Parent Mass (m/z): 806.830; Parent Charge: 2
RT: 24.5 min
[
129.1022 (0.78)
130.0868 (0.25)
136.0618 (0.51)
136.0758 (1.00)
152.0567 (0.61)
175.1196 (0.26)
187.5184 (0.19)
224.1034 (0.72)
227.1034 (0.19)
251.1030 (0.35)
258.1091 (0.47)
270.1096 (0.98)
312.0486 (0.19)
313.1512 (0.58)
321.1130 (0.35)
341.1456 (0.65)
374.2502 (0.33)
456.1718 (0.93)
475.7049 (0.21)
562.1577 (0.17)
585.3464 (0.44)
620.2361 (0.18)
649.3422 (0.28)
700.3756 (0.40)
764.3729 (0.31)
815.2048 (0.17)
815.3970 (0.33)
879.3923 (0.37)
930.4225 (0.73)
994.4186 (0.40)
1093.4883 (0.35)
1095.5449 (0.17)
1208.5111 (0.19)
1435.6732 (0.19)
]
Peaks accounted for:
* 129.1022 = y1-H2O
* 130.0868 = y1-NH3
* 136.0758 = imm(Y)
* 258.1091 = internal AAD
* 270.1096 = b3
* 313.1512 = a4
* 341.1456 = b4
* 374.2502 = y3
* 456.1718 = b5
* 585.3464 = y5-CH4SO
* 649.3422 = y5
* 700.3756 = y6-CH4SO
* 764.3729 = y6
* 815.3970 = y7-CH4SO
* 879.3923 = y7
* 930.4225 = y8-CH4SO
* 994.4186 = y8
* 1093.4883 = y9-CH4SO
* 1208.5111 = y10-CH4SO
Leading candidate: [-17.0265]-QSAADYDDDM[+15.9949]QRAK (almost certain, 99%)
Mods: cyclisation to pyroglutamate on the N-terminus and oxidation on M10
Theoretical neutral mass: 1611.6471 Da
Matched intensity: 69%
Bond coverage: 8 of 13

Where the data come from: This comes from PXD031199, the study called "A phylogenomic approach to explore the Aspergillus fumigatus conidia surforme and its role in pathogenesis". The sample: material: conidial surface peptides (trypsin shaving); medium: potato dextrose agar. Enzyme used for proteolysis: trypsin. The mass spectrometer used for acquisition was Q Exactive HF.